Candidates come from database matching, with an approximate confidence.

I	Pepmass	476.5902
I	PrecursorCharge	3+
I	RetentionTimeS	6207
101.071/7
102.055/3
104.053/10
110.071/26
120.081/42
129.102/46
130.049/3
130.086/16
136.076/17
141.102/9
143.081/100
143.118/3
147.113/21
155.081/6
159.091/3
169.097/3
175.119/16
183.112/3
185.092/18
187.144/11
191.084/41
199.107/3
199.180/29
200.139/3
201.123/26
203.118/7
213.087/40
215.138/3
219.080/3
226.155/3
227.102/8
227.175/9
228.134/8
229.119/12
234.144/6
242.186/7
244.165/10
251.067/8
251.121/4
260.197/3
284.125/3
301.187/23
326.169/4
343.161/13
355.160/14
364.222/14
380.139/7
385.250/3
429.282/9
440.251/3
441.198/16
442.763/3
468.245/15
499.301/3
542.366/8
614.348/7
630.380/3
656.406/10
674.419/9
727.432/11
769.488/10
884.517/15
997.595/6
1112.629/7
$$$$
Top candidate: SMPDIDLNLKGPK (prob. 50%); else SMPDLDLNLKGPK (prob. 50%)
Fragment matches (best match): 129.10 -> y1-H2O, 191.08 -> a2, 301.19 -> y3, 147.11 -> y1, 441.20 -> int(PDID), 130.09 -> y1-NH3, 884.52 -> y8, 343.16 -> int(DLN), 656.41 -> y6, 244.17 -> y2, 769.49 -> y7, 104.05 -> M immonium, 429.28 -> y4, 542.37 -> y5, 1112.63 -> y10, 997.60 -> y9, 326.17 -> int(PDI), 226.16 -> y2-H2O, 385.25 -> y7^2, 442.76 -> y8^2, 499.30 -> y9^2, 219.08 -> b2

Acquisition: Origin (species): Homo sapiens. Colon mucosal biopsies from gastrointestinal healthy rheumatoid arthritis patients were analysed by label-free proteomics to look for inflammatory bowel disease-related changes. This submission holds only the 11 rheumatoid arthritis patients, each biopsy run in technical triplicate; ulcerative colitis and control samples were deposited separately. Sample details: material: colon mucosa biopsy; clinical group: rheumatoid arthritis, gastrointestinal healthy; method: label-free LC-MS/MS, Q Exactive Plus, positive DDA. Ions fragmented via HCD.